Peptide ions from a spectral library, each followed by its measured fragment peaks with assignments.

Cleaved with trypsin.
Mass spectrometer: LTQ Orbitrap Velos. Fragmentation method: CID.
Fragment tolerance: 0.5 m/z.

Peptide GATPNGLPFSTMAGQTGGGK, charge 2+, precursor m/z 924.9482
1238.63, 999 y13 / 810.67, 993 y17^2 / 1239.62, 620 y13+i / 593.36, 330 b7-H2O / 861.17, 255 y18^2 / 907.29, 210 y10 / 1240.64, 207 / 811.45, 172 /
801.68, 170 y17-H2O^2 / 908.16, 156 y10+i / 902.71, 143 / 611.46, 111 b7 / 594.36, 107 / 852.14, 107 y18-H2O^2 / 576.29, 99 / 802.51, 72 /
862.03, 64 / 604.33, 60 y7 / 916.08, 56 precursor-H2O^2 / 675.46, 52 y8 / 1152.64, 51 / 994.64, 50 y11 / 850.58, 48 / 913.98, 45 /
575.51, 41 / 577.41, 40 / 1220.73, 39 y13-H2O / 1221.76, 36 / 1408.84, 36 y15 / 852.98, 36 / 1141.52, 35 y12 / 1351.71, 35 y14 /
1065.54, 35 / 1153.70, 34 / 806.49, 34 y9 / 612.40, 32 b7+i / 837.63, 31 b9-H2O / 549.42, 31 / 1166.09, 31 / 896.46, 31 /
898.94, 30 / 903.42, 29 / 792.89, 26 / 848.77, 26 / 619.82, 25 y13^2 / 1228.69, 25 b13-NH3 / 859.26, 25 / 875.11, 24 /
869.98, 24 / 1140.66, 24 / 1043.67, 24 b11 / 1049.46, 24 / 995.56, 23 y11+i / 786.34, 23 / 803.57, 23 / 1245.71, 23 b13 /
1048.50, 23 / 1174.65, 22 b12 / 1619.79, 22 y17 / 419.18, 22 y5 / 774.59, 22 / 1207.72, 21 / 1352.74, 21 y14+i / 583.29, 21 a7
Probability correct: 99%

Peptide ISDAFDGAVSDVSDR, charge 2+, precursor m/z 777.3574
678.24, 999 y6 / 905.43, 588 y9 / 1020.47, 563 y10 / 768.20, 391 precursor-H2O^2 / 876.38, 334 b9 / 1167.56, 321 y11 / 759.38, 310 b8-H2O or y7-H2O / 1021.54, 264 y10+i /
679.29, 255 y6+i / 906.44, 235 y9+i / 591.25, 225 y5 / 476.23, 209 y4 / 649.28, 201 b6 / 877.39, 178 b9+i / 377.12, 173 y3 / 760.42, 172 /
1168.56, 160 y11+i / 858.39, 147 b9-H2O / 848.40, 140 y8 / 534.26, 135 b5 / 769.11, 124 / 621.69, 117 / 1177.50, 112 b12 / 387.12, 81 b4 /
849.46, 73 y8+i / 721.50, 72 / 1165.66, 69 / 1078.54, 67 b11 / 1178.57, 66 b12+i / 663.50, 65 / 1022.44, 62 / 646.29, 61 /
421.19, 59 / 477.26, 59 y4+i / 664.22, 58 / 945.26, 58 / 672.34, 56 / 859.40, 55 b9-H2O+i / 754.41, 53 / 597.64, 53 /
882.51, 52 / 720.70, 49 / 650.35, 49 b6+i / 712.43, 49 / 592.25, 48 y5+i / 1353.58, 48 y13 / 963.42, 47 b10 / 631.36, 46 b6-H2O /
1238.53, 46 y12 / 648.53, 46 / 745.45, 45 / 583.13, 44 / 763.46, 44 / 1354.82, 43 / 506.23, 42 a5 / 706.38, 42 b7 /
878.47, 42 / 1239.61, 42 y12+i / 907.48, 42 / 656.18, 40 / 536.24, 40 / 762.73, 40 / 657.10, 40 / 1242.59, 37
Probability correct: 99%

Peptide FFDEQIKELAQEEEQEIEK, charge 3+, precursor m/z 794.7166
1044.73, 999 y17^2 / 1118.72, 619 b18^2 / 904.41, 581 y7 / 740.00, 551 b12^2 / 1033.46, 465 y8 / 1054.19, 422 b17^2 / 1045.57, 394 / 675.45, 384 b11^2 /
775.41, 367 y6 / 1221.59, 335 b10 / 933.08, 310 b15^2 / 997.65, 270 b16^2 / 1036.68, 249 / 572.44, 248 / 783.35, 245 / 1035.79, 242 /
780.37, 241 b6 / 858.62, 224 y14^2 / 905.45, 218 y7+i / 1150.63, 218 b9 / 1161.51, 214 y9 / 1034.43, 209 y8+i / 1119.49, 177 / 998.41, 176 /
581.52, 175 y9^2 / 646.42, 168 y5 / 518.30, 168 y4 / 922.69, 160 y15^2 / 667.29, 153 b5 / 1222.62, 151 b10+i / 868.80, 151 b14^2 / 561.96, 150 /
611.51, 148 b10^2 / 1109.80, 142 / 1162.56, 139 y9+i / 776.41, 137 y6+i / 987.24, 135 y16^2 / 1054.92, 133 / 1037.51, 131 / 869.67, 128 /
1151.64, 116 b9+i / 1232.48, 116 y10 / 599.40, 109 / 781.31, 104 b6+i / 913.77, 103 / 442.32, 99 / 666.52, 98 b11-H2O^2 / 934.07, 94 /
923.64, 93 / 617.02, 93 y10^2 / 988.17, 92 / 726.25, 92 / 1110.64, 89 / 1038.56, 83 / 978.75, 83 / 1349.62, 81 b11 /
1015.36, 81 / 570.31, 80 / 924.87, 78 / 575.73, 76 b9^2 / 1144.45, 74 y9-NH3 / 276.11, 73 y2 / 1039.86, 73 / 729.25, 72
Probability correct: 99%

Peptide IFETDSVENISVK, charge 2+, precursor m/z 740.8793
1220.54, 999 y11 / 1091.53, 909 y10 / 689.35, 839 y6 / 731.96, 754 precursor-H2O^2 / 889.46, 645 / 875.43, 619 y8 / 990.47, 609 y9 / 1148.49, 441 b10 /
1221.57, 396 y11+i / 333.20, 394 y3 / 1017.68, 359 / 788.42, 354 y7 / 592.35, 331 / 1092.55, 320 y10+i / 560.33, 316 y5 / 606.25, 271 b5 /
774.20, 253 / 675.39, 239 y12-H2O^2 or b6-H2O / 684.38, 231 y12^2 / 1149.55, 226 b10+i / 792.38, 225 b7 / 723.42, 206 / 991.55, 194 y9+i / 261.06, 194 b2 /
233.07, 192 a2 / 722.75, 188 / 876.46, 188 y8+i / 824.69, 178 / 1052.47, 174 / 672.87, 162 / 921.28, 161 b8 / 690.37, 157 y6+i /
890.46, 154 / 390.26, 154 b3 / 610.76, 152 y11^2 / 1130.54, 145 b10-H2O / 860.69, 144 / 1316.53, 142 b12-H2O / 446.33, 130 y4 / 601.99, 117 /
728.80, 116 / 1202.57, 116 y11-H2O / 1203.52, 114 / 859.87, 112 / 1131.57, 111 b10-H2O+i / 1334.57, 110 b12 / 1035.40, 104 b9 / 491.19, 96 b4 /
526.81, 86 / 588.23, 85 b5-H2O / 693.32, 84 b6 / 1061.18, 82 / 1317.60, 80 / 1018.65, 77 / 756.38, 77 / 903.42, 72 b8-H2O /
561.32, 70 y5+i / 724.42, 68 / 678.52, 66 / 1335.62, 65 b12+i / 789.45, 62 y7+i / 793.42, 58 b7+i / 593.28, 58 / 973.78, 58
Probability correct: 99%

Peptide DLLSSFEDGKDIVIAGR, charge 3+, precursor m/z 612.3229
804.08, 999 y15^2 / 747.53, 871 y14^2 / 710.53, 512 b13^2 / 416.29, 329 y4 / 660.83, 286 b12^2 or y12^2 / 515.37, 286 y5 / 802.57, 263 b15^2 / 357.10, 199 /
647.02, 180 / 767.10, 175 b14^2 / 1207.56, 122 b11 / 703.89, 111 y13^2 / 355.05, 102 / 795.22, 96 y15-H2O^2 / 201.14, 88 a2 / 594.31, 85 /
356.05, 79 / 595.37, 77 / 229.03, 71 b2 / 659.56, 67 / 593.41, 66 / 303.25, 66 y3 / 600.44, 64 / 743.43, 58 y7 /
587.03, 58 y11^2 / 661.45, 49 / 516.44, 48 y5+i / 738.52, 47 / 603.25, 44 / 342.18, 44 b3 / 536.42, 43 / 530.40, 42 /
1320.63, 42 b12 / 716.69, 38 / 704.50, 38 / 582.24, 37 / 576.11, 37 / 444.68, 36 / 701.23, 36 / 653.96, 35 /
577.36, 34 / 651.62, 33 / 645.18, 33 / 522.34, 33 y10^2 / 696.43, 32 / 774.07, 31 / 537.52, 30 / 579.23, 30 /
518.33, 30 / 1208.54, 30 b11+i / 808.83, 28 / 786.11, 28 / 805.18, 28 / 572.40, 28 / 793.67, 27 / 498.35, 27 /
1419.73, 26 b13 / 811.44, 26 / 604.19, 26 / 717.47, 26 / 692.46, 25 / 702.09, 25 / 232.02, 24 y2 / 745.89, 24
Probability correct: 99%

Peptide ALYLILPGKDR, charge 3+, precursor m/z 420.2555
537.93, 999 y9^2 / 456.42, 124 y8^2 / 399.83, 80 y7^2 / 358.95, 73 y9^3 / 185.06, 55 b2 / 157.04, 50 / 348.10, 22 b3 / 411.31, 21 /
538.75, 18 / 343.06, 17 / 385.25, 16 / 286.54, 15 / 594.53, 14 / 396.72, 14 / 461.28, 14 / 479.93, 13 /
634.40, 12 / 410.56, 11 / 402.23, 11
Probability correct: 99%